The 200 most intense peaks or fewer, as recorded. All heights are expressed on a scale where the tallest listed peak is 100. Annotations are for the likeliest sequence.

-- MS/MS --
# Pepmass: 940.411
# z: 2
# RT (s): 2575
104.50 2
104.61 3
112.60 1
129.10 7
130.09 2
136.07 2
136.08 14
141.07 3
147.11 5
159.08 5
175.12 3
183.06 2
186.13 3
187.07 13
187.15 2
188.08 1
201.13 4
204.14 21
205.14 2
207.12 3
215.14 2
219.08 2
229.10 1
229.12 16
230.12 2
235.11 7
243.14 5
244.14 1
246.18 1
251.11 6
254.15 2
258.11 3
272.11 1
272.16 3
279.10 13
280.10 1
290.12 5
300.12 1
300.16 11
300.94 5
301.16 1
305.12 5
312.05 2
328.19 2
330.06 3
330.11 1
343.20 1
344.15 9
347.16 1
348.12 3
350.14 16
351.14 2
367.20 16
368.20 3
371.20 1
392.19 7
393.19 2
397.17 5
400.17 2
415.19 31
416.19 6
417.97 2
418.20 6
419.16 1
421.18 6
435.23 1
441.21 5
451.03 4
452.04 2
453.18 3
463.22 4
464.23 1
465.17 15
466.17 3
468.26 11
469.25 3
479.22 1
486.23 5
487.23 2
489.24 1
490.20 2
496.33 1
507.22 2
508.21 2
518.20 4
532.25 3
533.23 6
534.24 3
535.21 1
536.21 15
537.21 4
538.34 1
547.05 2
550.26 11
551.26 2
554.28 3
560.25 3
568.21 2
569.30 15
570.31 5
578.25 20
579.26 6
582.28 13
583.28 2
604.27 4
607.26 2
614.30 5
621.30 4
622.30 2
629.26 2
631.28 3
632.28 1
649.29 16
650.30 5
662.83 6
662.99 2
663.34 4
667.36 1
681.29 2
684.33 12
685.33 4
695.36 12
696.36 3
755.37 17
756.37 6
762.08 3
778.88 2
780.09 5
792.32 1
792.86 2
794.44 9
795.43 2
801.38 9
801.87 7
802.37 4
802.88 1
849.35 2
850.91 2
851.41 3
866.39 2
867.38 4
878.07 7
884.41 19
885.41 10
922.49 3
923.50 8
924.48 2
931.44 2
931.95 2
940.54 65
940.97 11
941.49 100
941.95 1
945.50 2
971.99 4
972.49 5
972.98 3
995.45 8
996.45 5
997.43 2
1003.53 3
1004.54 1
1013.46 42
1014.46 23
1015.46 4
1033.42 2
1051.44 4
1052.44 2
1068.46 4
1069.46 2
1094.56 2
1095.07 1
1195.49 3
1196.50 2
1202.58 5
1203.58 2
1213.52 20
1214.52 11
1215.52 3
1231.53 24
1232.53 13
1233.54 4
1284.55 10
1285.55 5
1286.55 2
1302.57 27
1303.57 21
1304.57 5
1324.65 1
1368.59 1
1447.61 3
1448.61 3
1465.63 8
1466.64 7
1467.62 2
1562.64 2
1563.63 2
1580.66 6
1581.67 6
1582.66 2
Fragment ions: 129.10 (y1-H2O) | 130.09 (y1-NH3) | 136.08 (Y immonium) | 147.11 (y1) | 159.08 (a2) | 186.13 (y2-H2O) | 187.07 (b2) | 188.08 (b2 M+1) | 201.13 (internal-DI-CO) | 204.14 (y2) | 205.14 (y2 M+1) | 207.12 (internal-YA-CO) | 229.12 (internal-DI) | 230.12 (internal-DI M+1) | 235.11 (internal-YA) | 251.11 (internal-DY-CO) | 272.16 (a3) | 279.10 (internal-DY) | 280.10 (internal-DY M+1) | 290.12 (internal-AW(+31.99)) | 300.16 (b3) | 301.16 (b3 M+1) | 344.15 (internal-DID) | 348.12 (internal-W(+31.99)E) | 350.14 (internal-DYA) | 351.14 (internal-DYA M+1) | 367.20 (y3) | 392.19 (internal-IDY) | 393.19 (internal-IDY M+1) | 397.17 (b4-H2O) | 415.19 (b4) | 416.19 (b4 M+1) | 453.18 (internal-YAW(+31.99)) | 463.22 (internal-IDYA) | 464.23 (internal-IDYA M+1) | 468.26 (y4) | 507.22 (internal-DIDY) | 550.26 (a5) | 551.26 (a5 M+1) | 560.25 (b5-H2O) | 568.21 (internal-DYAW(+31.99)) | 569.30 (y5) | 570.31 (y5 M+1) | 578.25 (b5) | 579.26 (b5 M+1) | 607.26 (y10-H2O^2+) | 621.30 (a6) | 622.30 (a6 M+1) | 631.28 (b6-H2O) | 632.28 (b6-H2O M+1) | 649.29 (b6) | 650.30 (b6 M+1) | 684.33 (y6) | 685.33 (y6 M+1) | 755.37 (y7) | 756.37 (y7 M+1) | 849.35 (b7-H2O) | 867.38 (y8-NH3) | 884.41 (y8) | 885.41 (y8 M+1) | 995.45 (y9-H2O) | 996.45 (y9-H2O M+1) | 1013.46 (y9) | 1014.46 (y9 M+1) | 1015.46 (y9 M+2) | 1213.52 (y10-H2O) | 1214.52 (y10-H2O M+1) | 1215.52 (y10-H2O M+2) | 1231.53 (y10) | 1232.53 (y10 M+1) | 1233.54 (y10 M+2) | 1284.55 (y11-H2O) | 1285.55 (y11-H2O M+1) | 1286.55 (y11-H2O M+2) | 1302.57 (y11) | 1303.57 (y11 M+1) | 1304.57 (y11 M+2) | 1447.61 (y12-H2O) | 1448.61 (y12-NH3) | 1465.63 (y12) | 1466.64 (y12 M+1) | 1562.64 (y13-H2O) | 1563.63 (y13-NH3) | 1580.66 (y13) | 1581.67 (y13 M+1)
Rank 1: ADIDYAW(+31.99)EEADTTYGK, 0.90
PTMs: dioxidation on W7; Formula: C82H114N18O33; Monoisotopic mass: 1878.7796 Da; Explained intensity: 57%; Backbone bonds with an ion: 14 of 15

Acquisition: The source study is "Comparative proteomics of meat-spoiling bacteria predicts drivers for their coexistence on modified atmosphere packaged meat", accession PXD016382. Conditions of this sample: material: bacterial cells; medium: meat simulation medium; time: exponential growth phase. Proteolytic enzyme: trypsin. The spectra come from Q Exactive HF-X, and fragmentation was by HCD.